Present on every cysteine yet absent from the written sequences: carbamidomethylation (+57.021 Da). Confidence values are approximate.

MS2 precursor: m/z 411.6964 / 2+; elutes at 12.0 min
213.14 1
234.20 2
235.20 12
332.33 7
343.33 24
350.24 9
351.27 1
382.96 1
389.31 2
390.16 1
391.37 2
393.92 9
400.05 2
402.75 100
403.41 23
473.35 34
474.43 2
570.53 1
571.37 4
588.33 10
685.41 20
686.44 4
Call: HPDPNSR
Confidence in the match: fairly high
PTMs: none; Chemical formula: C33H51N13O12; Error: +0.3 ppm; Intensity explained: 84%; Cleavages seen: 3 of 6; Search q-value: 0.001; Neutral mass: 821.378 Da
Peak labels:
y4 473.35
y5 588.33
y6 685.41
y6²⁺ 343.33
b2 235.20
b3 350.24
y5-NH3 571.37
b3-H2O 332.33
p-H2O²⁺ 402.75
b3 iso1 351.27
y4 iso1 474.43
y6 iso1 686.44

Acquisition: Taxon: Verticillium longisporum. Protein digestion was performed with trypsin. For these measurements the instrument was LTQ Orbitrap Velos and fragmentation was done by CID. The fragment scans are low resolution (about ±0.5 m/z).